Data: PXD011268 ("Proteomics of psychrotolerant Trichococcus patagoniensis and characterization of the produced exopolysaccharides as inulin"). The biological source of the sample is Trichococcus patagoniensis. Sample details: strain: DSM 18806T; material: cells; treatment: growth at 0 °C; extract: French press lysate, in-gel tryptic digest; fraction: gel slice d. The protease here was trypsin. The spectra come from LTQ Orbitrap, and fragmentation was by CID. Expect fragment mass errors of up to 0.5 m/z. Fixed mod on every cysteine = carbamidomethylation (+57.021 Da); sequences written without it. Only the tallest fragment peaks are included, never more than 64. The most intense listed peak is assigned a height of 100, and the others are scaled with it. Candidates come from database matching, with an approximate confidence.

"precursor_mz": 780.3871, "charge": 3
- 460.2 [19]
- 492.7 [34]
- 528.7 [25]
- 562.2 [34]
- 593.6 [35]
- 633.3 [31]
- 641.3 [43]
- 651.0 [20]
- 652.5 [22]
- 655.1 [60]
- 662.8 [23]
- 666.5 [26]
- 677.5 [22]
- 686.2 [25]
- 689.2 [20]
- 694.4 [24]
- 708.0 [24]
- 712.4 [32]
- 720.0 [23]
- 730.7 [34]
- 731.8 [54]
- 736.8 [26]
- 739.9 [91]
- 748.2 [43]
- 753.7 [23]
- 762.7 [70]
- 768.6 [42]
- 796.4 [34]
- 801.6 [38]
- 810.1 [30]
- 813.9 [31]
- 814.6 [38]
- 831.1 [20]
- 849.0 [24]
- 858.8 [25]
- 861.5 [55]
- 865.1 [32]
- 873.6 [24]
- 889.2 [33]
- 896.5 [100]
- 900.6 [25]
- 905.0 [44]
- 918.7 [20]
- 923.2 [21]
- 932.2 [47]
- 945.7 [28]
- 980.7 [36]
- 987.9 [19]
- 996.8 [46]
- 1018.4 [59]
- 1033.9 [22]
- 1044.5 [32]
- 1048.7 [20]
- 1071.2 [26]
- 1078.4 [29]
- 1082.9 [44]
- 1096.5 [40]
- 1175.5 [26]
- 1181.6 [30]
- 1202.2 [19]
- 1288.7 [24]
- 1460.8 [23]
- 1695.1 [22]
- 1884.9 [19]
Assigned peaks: 896.5: b16^2, 739.9: b13^2, 861.5: y7, 932.2: y8, 1082.9: b19^2, 748.2: y6, 801.6: y14^2, 980.7: y17^2, 796.4: b14^2, 1175.5: y10, 666.5: y11^2, 858.8: y15^2, 923.2: y16^2
ID: SYEDELTVARENALAEMEIR
P(correct): 99%
PTMs: none; Formula: C98H159N27O37S; Error: +12.1 ppm; Explained intensity: 28%; Bond coverage: 11 of 19; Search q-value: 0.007; Source protein: UPF0145 protein C8U37_1214 (C8U37_1214, A0A2T5ICS8); Location: 49-68; Organism: Trichococcus patagoniensis; Precursor neutral mass: 2338.139 Da